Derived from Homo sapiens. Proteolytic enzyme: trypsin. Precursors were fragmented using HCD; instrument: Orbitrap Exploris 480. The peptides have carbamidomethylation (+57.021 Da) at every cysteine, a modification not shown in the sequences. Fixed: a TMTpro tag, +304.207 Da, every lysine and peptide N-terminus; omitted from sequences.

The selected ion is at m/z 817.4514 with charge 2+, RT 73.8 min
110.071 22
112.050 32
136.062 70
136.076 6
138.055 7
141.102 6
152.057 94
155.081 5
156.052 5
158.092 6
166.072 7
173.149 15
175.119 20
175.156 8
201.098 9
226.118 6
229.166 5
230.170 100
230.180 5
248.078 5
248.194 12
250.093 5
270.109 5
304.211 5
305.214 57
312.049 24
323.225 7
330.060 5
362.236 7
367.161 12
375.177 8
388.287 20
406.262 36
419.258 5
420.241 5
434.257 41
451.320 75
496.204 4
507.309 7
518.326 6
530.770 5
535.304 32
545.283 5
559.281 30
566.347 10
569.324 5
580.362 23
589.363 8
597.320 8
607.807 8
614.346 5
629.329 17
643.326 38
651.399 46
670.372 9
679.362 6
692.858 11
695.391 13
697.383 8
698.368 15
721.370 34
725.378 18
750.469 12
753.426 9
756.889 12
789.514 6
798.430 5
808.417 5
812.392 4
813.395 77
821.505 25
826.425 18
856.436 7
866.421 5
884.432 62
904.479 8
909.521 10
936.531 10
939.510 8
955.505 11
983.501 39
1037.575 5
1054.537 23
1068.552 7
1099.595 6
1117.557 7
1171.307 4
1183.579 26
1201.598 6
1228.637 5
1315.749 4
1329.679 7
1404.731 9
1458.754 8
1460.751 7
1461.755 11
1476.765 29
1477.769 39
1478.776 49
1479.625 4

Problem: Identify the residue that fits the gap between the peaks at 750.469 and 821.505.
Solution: Gap 71.036: alanine (A), residue mass 71.037.

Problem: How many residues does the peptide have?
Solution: 9 residues in total.

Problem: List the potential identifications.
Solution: TEYDAVAEK
Chance of being right: 99%

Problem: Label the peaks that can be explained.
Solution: {"451.320": "y1+", "580.362": "y2+", "651.399": "y3+", "750.469": "y4+", "821.505": "y5+", "936.531": "y6+", "1099.595": "y7+", "1228.637": "y8+", "406.262": "b1+", "535.304": "b2+", "698.368": "b3+", "813.395": "b4+", "884.432": "b5+", "983.501": "b6+", "1054.537": "b7+", "1183.579": "b8+", "866.421": "b5-H2O+", "507.309": "a2+", "670.372": "a3+", "856.436": "a5+", "955.505": "a6+", "136.076": "Imm-Y", "305.214": "whole tag"}

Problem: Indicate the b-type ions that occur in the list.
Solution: b1, b2, b3, b4, b5, b6, b7 and b8.

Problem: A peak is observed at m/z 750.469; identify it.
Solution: For m/z 750.469, the assignment is y4+: the last 4 residues (VAEK), charge 1+.

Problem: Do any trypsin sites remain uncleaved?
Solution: None.

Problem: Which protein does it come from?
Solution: Structural maintenance of chromosomes protein 4 (SMC4, Q9NTJ3), residues 868 to 876.